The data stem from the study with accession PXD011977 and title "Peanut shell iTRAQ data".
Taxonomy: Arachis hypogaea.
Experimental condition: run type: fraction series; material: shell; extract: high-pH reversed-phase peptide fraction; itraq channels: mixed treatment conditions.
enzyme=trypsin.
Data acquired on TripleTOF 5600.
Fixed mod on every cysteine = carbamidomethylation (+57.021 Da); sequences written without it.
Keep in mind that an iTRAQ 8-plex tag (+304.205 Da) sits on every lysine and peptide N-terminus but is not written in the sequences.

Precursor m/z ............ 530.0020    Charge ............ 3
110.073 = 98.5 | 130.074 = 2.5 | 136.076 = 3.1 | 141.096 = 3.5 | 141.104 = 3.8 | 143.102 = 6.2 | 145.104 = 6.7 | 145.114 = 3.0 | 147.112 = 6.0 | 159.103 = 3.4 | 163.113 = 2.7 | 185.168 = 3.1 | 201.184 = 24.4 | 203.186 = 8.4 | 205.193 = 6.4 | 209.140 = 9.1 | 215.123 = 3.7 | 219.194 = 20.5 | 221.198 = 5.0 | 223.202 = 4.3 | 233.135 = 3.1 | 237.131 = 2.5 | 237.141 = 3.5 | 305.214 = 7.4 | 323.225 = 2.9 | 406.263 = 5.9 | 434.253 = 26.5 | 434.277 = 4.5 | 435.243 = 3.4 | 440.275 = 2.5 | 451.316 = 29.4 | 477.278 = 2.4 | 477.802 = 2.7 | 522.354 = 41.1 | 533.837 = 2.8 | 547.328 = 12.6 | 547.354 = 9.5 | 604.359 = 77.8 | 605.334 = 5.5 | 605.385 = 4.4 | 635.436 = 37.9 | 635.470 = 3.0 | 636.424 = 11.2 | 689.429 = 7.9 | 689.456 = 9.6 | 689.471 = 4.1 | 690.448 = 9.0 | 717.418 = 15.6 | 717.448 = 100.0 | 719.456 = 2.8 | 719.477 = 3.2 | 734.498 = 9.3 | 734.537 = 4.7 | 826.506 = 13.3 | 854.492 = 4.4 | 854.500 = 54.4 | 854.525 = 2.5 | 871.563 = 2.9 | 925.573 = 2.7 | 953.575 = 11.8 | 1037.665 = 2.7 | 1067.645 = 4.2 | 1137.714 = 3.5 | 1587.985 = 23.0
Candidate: ELGLHVIAK
How sure: almost certain
Alternative assignments: none
Bonds covered: 7 of 8
Residues whose order the peaks leave open: L2-G3
Marked peaks: 451.32 (y1) | 522.35 (y2) | 635.44 (y3) | 734.50 (y4) | 871.56 (y5) | 434.25 (b1) | 604.36 (b3) | 717.45 (b4) | 854.50 (b5) | 953.58 (b6) | 406.26 (a1) | 826.51 (a5) | 925.57 (a6) | 110.07 (Imm-H) | 305.21 (intact tag)